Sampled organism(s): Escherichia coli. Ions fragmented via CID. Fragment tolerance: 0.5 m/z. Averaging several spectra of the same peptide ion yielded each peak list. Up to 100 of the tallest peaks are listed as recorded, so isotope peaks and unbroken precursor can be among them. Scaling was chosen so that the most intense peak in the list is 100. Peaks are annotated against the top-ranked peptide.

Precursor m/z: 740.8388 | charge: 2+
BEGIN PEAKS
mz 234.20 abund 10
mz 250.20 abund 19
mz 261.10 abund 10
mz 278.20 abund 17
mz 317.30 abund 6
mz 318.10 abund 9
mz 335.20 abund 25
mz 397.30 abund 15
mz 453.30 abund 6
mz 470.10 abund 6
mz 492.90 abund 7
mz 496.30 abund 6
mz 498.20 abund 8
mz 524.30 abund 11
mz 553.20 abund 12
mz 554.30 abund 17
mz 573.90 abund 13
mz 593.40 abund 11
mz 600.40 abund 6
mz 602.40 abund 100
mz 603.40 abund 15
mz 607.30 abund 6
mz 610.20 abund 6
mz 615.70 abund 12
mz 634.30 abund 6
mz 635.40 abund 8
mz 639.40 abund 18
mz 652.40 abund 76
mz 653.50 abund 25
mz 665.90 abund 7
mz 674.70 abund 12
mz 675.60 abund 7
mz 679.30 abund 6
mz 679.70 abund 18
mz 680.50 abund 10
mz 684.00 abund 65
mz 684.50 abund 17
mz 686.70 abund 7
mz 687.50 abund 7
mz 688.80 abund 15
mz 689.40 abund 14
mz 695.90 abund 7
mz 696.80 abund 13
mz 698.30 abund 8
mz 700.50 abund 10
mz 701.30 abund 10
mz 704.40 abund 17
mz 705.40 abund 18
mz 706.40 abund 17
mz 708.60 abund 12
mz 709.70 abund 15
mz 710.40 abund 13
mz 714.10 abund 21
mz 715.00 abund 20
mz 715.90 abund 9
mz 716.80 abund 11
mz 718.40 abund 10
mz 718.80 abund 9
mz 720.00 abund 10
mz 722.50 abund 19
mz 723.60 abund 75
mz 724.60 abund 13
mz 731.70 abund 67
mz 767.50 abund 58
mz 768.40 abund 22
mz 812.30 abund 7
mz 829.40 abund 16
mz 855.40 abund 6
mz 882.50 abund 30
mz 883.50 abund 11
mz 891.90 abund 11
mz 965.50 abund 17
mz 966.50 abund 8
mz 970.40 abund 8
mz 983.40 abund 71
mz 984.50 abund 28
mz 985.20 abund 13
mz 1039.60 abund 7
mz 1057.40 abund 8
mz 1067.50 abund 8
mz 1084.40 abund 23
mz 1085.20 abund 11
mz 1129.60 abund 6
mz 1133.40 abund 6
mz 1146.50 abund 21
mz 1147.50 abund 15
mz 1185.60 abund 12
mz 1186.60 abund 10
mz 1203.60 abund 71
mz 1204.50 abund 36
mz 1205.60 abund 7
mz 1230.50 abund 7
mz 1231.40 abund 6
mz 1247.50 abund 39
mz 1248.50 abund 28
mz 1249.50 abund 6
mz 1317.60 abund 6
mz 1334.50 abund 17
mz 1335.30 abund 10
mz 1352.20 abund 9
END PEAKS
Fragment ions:
* 234.20 = y2
* 250.20 = a2
* 261.10 = b2-NH3
* 278.20 = b2
* 317.30 = b3-H2O
* 318.10 = b3-NH3
* 335.20 = b3
* 397.30 = y3
* 470.10 = a4
* 496.30 = y4
* 498.20 = b4
* 573.90 = y9 2+
* 602.40 = y10 2+
* 634.30 = y5-H2O
* 635.40 = y5-NH3
* 652.40 = y5
* 653.50 = y5 isotope
* 684.00 = y11 2+
* 714.10 = b6
* 731.70 = p-H2O 2+
* 767.50 = y6
* 768.40 = y6 isotope
* 812.30 = b7-NH3
* 829.40 = b7
* 882.50 = y7
* 883.50 = y7 isotope
* 965.50 = y8-H2O
* 966.50 = y8-H2O isotope
* 983.40 = y8
* 984.50 = y8 isotope
* 985.20 = b8
* 1067.50 = b9-NH3
* 1084.40 = b9
* 1129.60 = y9-NH3
* 1146.50 = y9
* 1147.50 = y9 isotope
* 1203.60 = y10
* 1204.50 = y10 isotope
* 1230.50 = b10-NH3
* 1231.40 = b10-NH3 isotope
* 1247.50 = b10
* 1248.50 = b10 isotope
* 1317.60 = b11-NH3
* 1334.50 = b11
* 1335.30 = b11 isotope
Possible identities:
* NYGYTDDRVYSK: 0.99
Mods: none; Explained intensity: 62%; Source protein: Fructose-bisphosphate aldolase class 1 (fbaB, P0A991); Position in protein: 251-262; Taxon: Escherichia coli; Residues whose order the peaks leave open: none